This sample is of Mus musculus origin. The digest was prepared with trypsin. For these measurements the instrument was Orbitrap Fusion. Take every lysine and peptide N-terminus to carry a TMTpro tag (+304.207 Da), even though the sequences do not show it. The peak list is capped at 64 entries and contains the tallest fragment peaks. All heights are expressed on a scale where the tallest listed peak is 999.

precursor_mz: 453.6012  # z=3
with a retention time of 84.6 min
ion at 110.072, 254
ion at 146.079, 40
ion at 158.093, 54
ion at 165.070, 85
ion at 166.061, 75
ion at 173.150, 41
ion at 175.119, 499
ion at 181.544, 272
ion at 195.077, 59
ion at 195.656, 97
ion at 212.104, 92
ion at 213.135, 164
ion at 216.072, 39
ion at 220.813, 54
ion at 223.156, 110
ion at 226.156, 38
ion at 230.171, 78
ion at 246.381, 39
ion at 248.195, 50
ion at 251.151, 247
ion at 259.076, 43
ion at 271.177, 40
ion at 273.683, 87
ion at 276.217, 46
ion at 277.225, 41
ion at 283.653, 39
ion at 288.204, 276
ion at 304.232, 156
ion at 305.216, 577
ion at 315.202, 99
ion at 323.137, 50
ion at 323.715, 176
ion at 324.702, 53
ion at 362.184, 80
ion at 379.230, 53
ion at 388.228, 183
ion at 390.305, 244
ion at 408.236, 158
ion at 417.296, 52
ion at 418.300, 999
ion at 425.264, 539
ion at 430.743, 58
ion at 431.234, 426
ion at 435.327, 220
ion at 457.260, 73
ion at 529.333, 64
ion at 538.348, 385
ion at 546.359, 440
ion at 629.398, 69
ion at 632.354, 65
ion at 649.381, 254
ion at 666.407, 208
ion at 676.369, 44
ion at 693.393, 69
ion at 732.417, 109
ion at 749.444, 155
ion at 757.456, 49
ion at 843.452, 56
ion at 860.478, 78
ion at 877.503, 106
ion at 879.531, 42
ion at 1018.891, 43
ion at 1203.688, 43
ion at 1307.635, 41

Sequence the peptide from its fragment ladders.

Precursor m/z 453.6012 at 3+ works out to 1357.782 Da neutral mass.

y series, read from the C-terminus, beginning at water plus a proton (19.018):
y1 175.119: +156.101 = R
y2 288.204: +113.085 = L/I
y3 425.264: +137.060 = H
y4 538.348: +113.084 = L/I
y5 666.407: +128.059 = Q
From the last y ion up to MH+: 692.38 = a gap, not read here

From the N-terminus, the b series, with one proton (1.007) as its origin:
b1 418.300: +417.293 = L/I with the terminal +304.21
b2 546.359: +128.059 = Q
b3 693.393: +147.034 = M(+15.99)

We match the spectrum to LQM[Oxidation]QLHLR, calculated mass 1357.782 Da. The ladders do not distinguish L from I.

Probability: 0.99
Ions assigned:
| m/z | ion |
|---|---|
| 110.072 | imm. H |
| 158.093 | y1-NH3 |
| 175.119 | y1 |
| 213.135 | y3++ |
| 223.156 | int(LH-CO) |
| 251.151 | int(LH) |
| 271.177 | y2-NH3 |
| 288.204 | y2 |
| 305.216 | intact tag |
| 390.305 | a1 |
| 408.236 | y3-NH3 |
| 418.300 | b1 |
| 425.264 | y3 |
| 529.333 | b2-NH3 |
| 538.348 | y4 |
| 546.359 | b2 |
| 629.398 | b3-CH4SO |
| 649.381 | y5-NH3 |
| 666.407 | y5 |
| 676.369 | b3-NH3 |
| 693.393 | b3 |
| 749.444 | y6-CH4SO |
| 757.456 | b4-CH4SO |
| 877.503 | y7-CH4SO |